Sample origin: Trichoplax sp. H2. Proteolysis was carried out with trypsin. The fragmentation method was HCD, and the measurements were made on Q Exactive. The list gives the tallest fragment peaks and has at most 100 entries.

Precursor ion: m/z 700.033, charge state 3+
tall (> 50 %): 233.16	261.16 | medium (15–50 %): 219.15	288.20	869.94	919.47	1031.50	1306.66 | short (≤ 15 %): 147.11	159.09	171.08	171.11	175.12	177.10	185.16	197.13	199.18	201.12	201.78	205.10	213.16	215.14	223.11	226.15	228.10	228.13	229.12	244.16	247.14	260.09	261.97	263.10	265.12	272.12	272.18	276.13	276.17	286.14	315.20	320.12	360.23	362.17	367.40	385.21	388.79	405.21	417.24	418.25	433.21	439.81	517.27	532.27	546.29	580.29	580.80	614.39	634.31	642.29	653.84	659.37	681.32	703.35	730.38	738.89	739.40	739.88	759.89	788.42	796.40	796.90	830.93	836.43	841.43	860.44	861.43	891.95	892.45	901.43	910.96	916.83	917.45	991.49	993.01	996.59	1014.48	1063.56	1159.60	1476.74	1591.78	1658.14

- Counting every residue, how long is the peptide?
  17 amino acid residues.

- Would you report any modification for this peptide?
  None.

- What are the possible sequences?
  1) IFVFDGLFKNEELEELR, 0.99

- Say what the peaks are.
  171.11 int GL | 175.12 y1 | 219.15 int FV-28 | 233.16 a2 | 247.14 int FV | 261.16 b2 | 263.10 int FD | 276.17 int FK | 286.14 int DGL | 288.20 y2 | 320.12 int FDG | 360.23 b3 | 362.17 int VFD | 417.24 y3 | 433.21 int FDGL | 546.29 y4 | 580.29 y9(2+) | 653.84 y10(2+) | 659.37 y5 | 730.38 y12-17(2+) | 738.89 y12(2+) | 788.42 y6 | 796.40 y13(2+) | 796.90 y13(2+) isotope | 841.43 b14(2+) | 861.43 y14-17(2+) | 869.94 y14(2+) | 910.96 y15-17(2+) | 917.45 y7 | 919.47 y15(2+) | 993.01 y16(2+) | 1014.48 y8-17 | 1031.50 y8 | 1159.60 y9 | 1306.66 y10 | 1591.78 y13

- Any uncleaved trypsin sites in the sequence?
  The chain stayed uncut after K9, which makes 1.